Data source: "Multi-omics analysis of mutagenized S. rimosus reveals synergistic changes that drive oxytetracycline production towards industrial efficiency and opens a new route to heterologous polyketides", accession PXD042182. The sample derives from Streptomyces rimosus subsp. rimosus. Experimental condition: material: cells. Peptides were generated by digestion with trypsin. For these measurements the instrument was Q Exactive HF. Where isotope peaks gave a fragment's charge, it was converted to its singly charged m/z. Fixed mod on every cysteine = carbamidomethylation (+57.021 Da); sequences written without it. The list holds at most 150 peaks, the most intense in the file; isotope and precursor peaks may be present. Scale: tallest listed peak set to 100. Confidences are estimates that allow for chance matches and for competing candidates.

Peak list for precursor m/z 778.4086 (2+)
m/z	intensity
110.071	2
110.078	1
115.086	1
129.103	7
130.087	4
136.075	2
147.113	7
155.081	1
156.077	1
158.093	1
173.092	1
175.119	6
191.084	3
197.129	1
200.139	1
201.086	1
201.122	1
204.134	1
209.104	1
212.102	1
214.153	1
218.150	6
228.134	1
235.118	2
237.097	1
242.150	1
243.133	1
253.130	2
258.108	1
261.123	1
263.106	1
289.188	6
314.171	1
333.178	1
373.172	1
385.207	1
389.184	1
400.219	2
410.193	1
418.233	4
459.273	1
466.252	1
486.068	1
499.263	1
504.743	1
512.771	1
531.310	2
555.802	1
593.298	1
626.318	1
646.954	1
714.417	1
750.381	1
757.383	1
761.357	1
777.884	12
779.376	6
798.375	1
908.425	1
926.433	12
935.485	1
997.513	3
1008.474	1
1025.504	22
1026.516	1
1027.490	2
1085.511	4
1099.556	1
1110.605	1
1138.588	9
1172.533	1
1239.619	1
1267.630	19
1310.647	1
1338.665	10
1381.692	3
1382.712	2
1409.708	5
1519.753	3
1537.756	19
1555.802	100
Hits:
1) PGGSVRDEQVIEAAK: high
Theoretical neutral mass: 1554.8002 Da; Bond coverage: 9 of 14; Organism: Streptomyces rimosus; Precursor neutral mass: 1554.803 Da; Cleavage: one end was not made by the enzyme; Stretches of unproven order: P1-G2, S4-E8
Annotated peaks: p (1555.802), b10 (1025.504), b12 (1267.630), b9 (926.433), b13 (1338.665), b11 (1138.588), y1-H2O (129.103), y1 (147.113), y3 (289.188), y2 (218.150), b14 (1409.708), y4 (418.233), y1-NH3 (130.087), a10 (997.513), y5 (531.310), y4-H2O (400.219), b8 (798.375), b9-H2O (908.425), b2 (155.081), int(IEA) (314.171), b10-NH3^2+ (504.743), y2-H2O (200.139), b10-NH3 (1008.474), y2-NH3 (201.122), b3 (212.102), int(IEAA) (385.207)